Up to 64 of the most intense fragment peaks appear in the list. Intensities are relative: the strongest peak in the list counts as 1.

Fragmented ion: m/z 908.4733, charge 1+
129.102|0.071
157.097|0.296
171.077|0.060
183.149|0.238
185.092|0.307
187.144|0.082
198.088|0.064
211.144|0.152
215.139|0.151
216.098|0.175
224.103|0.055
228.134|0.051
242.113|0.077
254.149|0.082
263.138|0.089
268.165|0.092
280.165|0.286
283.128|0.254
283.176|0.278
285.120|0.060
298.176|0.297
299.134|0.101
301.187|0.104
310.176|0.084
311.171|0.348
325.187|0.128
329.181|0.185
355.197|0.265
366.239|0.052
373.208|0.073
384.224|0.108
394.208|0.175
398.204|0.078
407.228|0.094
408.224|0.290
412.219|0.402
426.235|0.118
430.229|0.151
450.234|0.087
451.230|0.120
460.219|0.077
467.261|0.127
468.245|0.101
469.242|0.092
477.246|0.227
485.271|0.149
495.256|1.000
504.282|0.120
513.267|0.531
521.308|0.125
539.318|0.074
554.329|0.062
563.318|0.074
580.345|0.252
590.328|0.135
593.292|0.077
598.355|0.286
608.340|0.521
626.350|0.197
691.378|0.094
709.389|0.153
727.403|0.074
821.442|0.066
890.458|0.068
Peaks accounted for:
mz,ion
283.128,y2 +TY
821.442,y8
185.092,b2 +SP
298.176,b3 +I
355.197,b4 +G
412.219,b5 +G
513.267,b6 +T
626.350,b7 +I
727.403,b8 +T
593.292,y6-H2O
394.208,b5-H2O
495.256,b6-H2O
608.340,b7-H2O
709.389,b8-H2O
157.097,a2
384.224,a5
485.271,a6
598.355,a7
890.458,precursor-H2O
183.149,PI-CO internal
187.144,TI-CO internal
198.088,GGT-H2O internal
211.144,PI internal
215.139,TI internal
216.098,GGT internal
228.134,IGG internal
268.165,PIG internal
325.187,PIGG internal
329.181,IGGT internal
373.208,GTIT internal
426.235,PIGGT internal
539.318,PIGGTI internal
Match: SPIGGTITY
Probability correct: 99%
Mods: none; Formula: C41H65N9O14; Calculated mass: 907.4651 Da; Precursor error: +1.0 ppm; Intensity explained: 63%; Bond coverage: 8 of 8; From protein: Adhesion G protein-coupled receptor F5 (ADGRF5, Q8IZF2); Residues: 698-706; Species: Homo sapiens; Order taken from the database: none

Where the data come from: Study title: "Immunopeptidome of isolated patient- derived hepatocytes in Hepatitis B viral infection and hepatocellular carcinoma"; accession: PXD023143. Sampled organism(s): Homo sapiens. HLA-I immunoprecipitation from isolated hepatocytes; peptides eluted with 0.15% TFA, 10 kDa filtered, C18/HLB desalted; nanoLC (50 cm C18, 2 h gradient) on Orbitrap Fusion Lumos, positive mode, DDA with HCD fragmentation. Sample details: extract: HLA-I bound peptides (immunoprecipitation). No enzymatic digestion preceded the measurement of these peptides. The spectra come from Orbitrap Fusion Lumos, and fragmentation was by HCD.